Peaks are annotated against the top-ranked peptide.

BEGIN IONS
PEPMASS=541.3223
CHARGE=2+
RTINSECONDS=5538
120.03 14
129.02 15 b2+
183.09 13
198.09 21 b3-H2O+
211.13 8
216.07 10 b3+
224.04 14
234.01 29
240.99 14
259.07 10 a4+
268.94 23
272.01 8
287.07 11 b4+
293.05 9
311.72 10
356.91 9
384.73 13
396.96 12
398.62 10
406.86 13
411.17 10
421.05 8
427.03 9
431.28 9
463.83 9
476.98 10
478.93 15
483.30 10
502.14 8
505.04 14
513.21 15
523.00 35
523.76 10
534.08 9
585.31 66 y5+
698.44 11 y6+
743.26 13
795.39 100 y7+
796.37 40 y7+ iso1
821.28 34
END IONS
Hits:
1. GASAPLPSLLR (99%)
Modifications: none; Theoretical neutral mass: 1080.6291 Da; Share of listed intensity explained: 41%; Species: Cupriavidus necator

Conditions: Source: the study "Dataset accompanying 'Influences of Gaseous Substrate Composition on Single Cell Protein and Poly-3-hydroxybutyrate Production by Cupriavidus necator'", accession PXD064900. Sample: Cupriavidus necator H16. Sample conditions: strain: H16 (ATCC 17699); material: cell pellet; medium: defined minimal medium DSM 55 modified. Cleaved with trypsin. Tandem mass spectra were obtained on Orbitrap Fusion Lumos. Fragment m/z values are accurate only to about 0.5.